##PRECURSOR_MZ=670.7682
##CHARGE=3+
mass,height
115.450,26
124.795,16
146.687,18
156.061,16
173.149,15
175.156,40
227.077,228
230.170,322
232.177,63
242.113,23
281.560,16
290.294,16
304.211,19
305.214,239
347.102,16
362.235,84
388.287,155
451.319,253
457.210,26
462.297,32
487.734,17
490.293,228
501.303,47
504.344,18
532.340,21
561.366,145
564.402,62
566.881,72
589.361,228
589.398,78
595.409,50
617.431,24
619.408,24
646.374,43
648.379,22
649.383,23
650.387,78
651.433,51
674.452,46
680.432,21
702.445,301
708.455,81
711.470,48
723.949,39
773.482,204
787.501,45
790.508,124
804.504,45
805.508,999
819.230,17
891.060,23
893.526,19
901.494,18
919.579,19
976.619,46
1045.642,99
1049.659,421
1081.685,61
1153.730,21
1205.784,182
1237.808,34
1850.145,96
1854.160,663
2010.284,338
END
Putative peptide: [+304.2071]-GQVLAK[+304.2071]PGSIK[+304.2071] [0.99]
PTMs: a TMTpro tag on the N-terminus, a TMTpro tag on K6 and a TMTpro tag on K11
Calculated monoisotopic mass: 2009.2819 Da
Error: +0.4 ppm
Bond coverage: 10 of 10
Residues whose order the peaks leave open: none
What each peak is: 242.113 int. PGS | 305.214 tag ion | 362.235 b(1) | 451.319 y(1) | 462.297 a(2) | 490.293 b(2) | 504.344 int. AK[+304.2071] | 561.366 a(3) | 564.402 y(2) | 589.361 b(3) | 617.431 int. LAK[+304.2071] | 619.408 y(6)++ | 651.433 y(3) | 674.452 a(4) | 680.432 b(8)++ | 702.445 b(4) | 708.455 y(4) | 711.470 y(8)++ | 723.949 b(9)++ | 773.482 b(5) | 787.501 y(5)-H2O | 805.508 y(5) | 1205.784 b(6) | 1237.808 y(6) | 2010.284 parent

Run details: For digestion, trypsin was used. Run on Orbitrap Exploris 480. Processing: isotope clusters collapsed and converted to charge 1; other peaks left as measured.